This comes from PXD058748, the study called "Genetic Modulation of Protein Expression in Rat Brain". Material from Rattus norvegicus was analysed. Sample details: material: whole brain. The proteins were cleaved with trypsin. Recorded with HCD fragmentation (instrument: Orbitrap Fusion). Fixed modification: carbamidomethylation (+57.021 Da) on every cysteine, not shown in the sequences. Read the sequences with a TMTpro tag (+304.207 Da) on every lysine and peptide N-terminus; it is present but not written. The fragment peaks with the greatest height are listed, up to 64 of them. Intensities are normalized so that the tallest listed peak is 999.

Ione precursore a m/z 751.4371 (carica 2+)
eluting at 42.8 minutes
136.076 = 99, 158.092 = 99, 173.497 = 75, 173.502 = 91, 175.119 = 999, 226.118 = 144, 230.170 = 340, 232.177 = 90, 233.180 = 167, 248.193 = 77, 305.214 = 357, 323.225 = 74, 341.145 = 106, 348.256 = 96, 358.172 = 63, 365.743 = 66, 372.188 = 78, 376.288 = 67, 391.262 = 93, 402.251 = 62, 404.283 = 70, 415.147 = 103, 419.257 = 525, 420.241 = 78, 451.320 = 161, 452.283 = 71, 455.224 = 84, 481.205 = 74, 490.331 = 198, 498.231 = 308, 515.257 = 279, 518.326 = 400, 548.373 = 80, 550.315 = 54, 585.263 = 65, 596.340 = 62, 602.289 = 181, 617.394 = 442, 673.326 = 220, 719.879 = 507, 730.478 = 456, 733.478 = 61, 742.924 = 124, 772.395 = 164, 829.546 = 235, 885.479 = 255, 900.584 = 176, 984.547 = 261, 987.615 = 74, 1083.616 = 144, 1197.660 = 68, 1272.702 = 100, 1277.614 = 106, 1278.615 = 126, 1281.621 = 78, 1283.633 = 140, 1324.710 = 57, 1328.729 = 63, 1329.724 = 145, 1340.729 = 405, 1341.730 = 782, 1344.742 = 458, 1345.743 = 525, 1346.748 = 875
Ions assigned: 175.119 = y1 +R, 515.257 = y4 +PQD, 602.289 = y5 +S, 673.326 = y6 +A, 772.395 = y7 +V, 885.479 = y8 +L, 984.547 = y9 +V, 1083.616 = y10 +V, 419.257 = b1 +N, 518.326 = b2 +V, 617.394 = b3 +V, 730.478 = b4 +L, 829.546 = b5 +V, 900.584 = b6 +A, 987.615 = b7 +S, 158.092 = y1-NH3, 498.231 = y4-NH3, 585.263 = y5-NH3, 391.262 = a1, 490.331 = a2, 742.924 = p-NH3(2+), 226.118 = int(PQ), 341.145 = int(PQD), 305.214 = tag ion
Assignment: NVVLVASPQDR
Estimated confidence: 0.99
Chemical formula: C59[13C]7H113N17[15N]2O20; Monoisotopic mass: 1500.8585 Da; Matched intensity: 48%; Bond coverage: 8 of 10; Precursor neutral mass: 1500.860 Da; Order not fixed by the main ion series: P8-D10